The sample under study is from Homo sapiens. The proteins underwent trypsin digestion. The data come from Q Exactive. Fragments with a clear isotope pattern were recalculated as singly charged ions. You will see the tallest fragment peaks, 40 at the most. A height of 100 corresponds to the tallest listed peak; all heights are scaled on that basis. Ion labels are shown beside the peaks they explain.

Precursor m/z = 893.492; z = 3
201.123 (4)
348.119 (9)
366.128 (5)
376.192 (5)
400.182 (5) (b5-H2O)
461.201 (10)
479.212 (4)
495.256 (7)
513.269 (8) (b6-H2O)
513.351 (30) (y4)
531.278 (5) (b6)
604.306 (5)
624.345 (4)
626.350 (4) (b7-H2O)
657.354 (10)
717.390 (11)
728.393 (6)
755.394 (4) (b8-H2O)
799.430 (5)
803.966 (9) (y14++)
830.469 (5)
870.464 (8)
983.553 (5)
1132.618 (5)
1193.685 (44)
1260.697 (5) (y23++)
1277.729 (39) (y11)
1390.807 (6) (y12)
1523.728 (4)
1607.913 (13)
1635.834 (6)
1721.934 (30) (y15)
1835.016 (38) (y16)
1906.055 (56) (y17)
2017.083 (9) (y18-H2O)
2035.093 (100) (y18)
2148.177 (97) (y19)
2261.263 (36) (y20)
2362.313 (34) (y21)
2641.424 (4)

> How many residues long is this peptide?
Residues: 25.

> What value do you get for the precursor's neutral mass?
Neutral mass: 2677.454 Da; formula: (m/z − 1.00728) × 3.

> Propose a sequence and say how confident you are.
1. ASGTTLLEALDCILPPTRPTDKPLR (99%)

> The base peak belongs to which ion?
The ion observed at m/z 2035.093 is y18. It represents the last 18 residues (EALDCILPPTRPTDKPLR), charge 1+.

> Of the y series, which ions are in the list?
y4, y11, y12, y14, y15, y16, y17, y18, y19, y20, y21 and y23.